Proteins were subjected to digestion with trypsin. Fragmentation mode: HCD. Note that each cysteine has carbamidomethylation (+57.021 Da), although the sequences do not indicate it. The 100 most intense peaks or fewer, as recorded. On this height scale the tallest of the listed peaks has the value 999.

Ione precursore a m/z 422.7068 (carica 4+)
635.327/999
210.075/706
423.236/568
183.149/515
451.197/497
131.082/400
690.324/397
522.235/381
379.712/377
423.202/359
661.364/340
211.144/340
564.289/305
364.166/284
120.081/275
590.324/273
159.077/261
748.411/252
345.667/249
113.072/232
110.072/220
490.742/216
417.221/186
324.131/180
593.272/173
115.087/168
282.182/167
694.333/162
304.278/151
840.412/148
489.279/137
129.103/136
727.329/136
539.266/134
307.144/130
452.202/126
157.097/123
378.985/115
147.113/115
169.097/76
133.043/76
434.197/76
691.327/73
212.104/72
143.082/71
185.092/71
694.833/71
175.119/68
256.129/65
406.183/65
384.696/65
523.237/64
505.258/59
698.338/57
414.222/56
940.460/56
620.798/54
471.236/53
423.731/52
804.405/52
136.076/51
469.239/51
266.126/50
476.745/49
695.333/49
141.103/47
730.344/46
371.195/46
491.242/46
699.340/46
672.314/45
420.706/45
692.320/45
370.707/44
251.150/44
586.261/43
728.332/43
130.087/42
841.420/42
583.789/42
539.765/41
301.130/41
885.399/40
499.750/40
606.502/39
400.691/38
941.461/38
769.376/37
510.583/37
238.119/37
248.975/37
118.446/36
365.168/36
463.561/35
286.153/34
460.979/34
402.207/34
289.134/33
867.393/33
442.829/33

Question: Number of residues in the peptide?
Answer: 16 residues in total.

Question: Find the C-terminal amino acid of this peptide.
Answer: Lysine (K).

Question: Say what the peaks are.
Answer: y1+ +K (147.11), y2+ +C (307.14), y3+ +G (364.17), y4+ +S (451.20), y5+ +A (522.24), y6+ +A (593.27), y7+ +P (690.32), y7++ (345.67), y8++ +L (402.21), y9+ +H (940.46), y10++ +H (539.27), y11++ +Y (620.80), y12++ +F (694.33), y14+++ +AA (510.58), b2+ +GT (159.08), b8+ (885.40), b9++ +L (499.75), b11++ +PA (583.79), y1-H2O+ (129.10), y1-NH3+ (130.09), y2-H2O+ (289.13), y7-H2O+ (672.31), b3-H2O+ (212.10), b8-H2O+ (867.39), b8-H2O++ (434.20), b9-H2O++ (490.74), a2+ (131.08), internal LPA (282.18), immonium H (110.07), immonium F (120.08), immonium C(cam) (133.04), immonium Y (136.08), y3+ iso1 (365.17), y4+ iso1 (452.20), b9-H2O++ iso1 (491.24), y5+ iso1 (523.24), y10++ iso1 (539.77), y7+ iso1 (691.33), y12++ iso1 (694.83), y12++ iso2 (695.33), y9+ iso1 (941.46)

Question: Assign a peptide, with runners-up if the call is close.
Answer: GTAAFYHHLPAASGCK (99%)

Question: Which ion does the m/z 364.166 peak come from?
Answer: The signal at m/z 364.166 is annotated y3+: the last 3 residues (GCK), charge 1+.

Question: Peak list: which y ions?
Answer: y1, y2, y3, y4, y5, y6, y7, y8, y9, y10, y11, y12 and y14.